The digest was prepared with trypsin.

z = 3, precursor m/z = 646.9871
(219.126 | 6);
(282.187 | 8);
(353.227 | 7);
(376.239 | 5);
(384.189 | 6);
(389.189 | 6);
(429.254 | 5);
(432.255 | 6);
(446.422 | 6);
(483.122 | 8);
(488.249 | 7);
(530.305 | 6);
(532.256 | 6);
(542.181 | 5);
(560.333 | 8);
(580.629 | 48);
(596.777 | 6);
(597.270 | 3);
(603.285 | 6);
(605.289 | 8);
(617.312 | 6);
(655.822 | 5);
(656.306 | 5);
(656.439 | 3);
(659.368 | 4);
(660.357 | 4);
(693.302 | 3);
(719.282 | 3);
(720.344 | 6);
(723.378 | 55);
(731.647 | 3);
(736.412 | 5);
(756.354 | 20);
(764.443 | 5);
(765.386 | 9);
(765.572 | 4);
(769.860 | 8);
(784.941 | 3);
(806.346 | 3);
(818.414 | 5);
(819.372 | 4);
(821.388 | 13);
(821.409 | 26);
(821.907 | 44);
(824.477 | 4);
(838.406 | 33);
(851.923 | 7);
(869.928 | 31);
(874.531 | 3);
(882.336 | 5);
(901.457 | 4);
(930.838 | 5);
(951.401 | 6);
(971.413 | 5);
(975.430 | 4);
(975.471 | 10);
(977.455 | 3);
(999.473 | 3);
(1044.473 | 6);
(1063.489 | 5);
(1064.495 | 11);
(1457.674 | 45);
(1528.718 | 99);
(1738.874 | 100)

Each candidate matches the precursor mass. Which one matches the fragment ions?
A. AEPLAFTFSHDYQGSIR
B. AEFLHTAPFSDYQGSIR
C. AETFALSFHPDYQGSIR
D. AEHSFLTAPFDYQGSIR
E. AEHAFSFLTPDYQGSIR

The answer is A, AEPLAFTFSHDYQGSIR.

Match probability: 0.99
Peak annotations: y4 = 432.255, y10-NH3++ = 596.777, y10++ = 605.289, y11++ = 655.822, y12-H2O++ = 720.344, y6 = 723.378, y13-NH3++ = 756.354, y7-NH3 = 821.388, y14++ = 821.409, y14++ isotope = 821.907, y7 = 838.406, y15++ = 869.928, y8 = 975.471, y9-H2O = 1044.473, y12 = 1457.674, y13 = 1528.718, y15 = 1738.874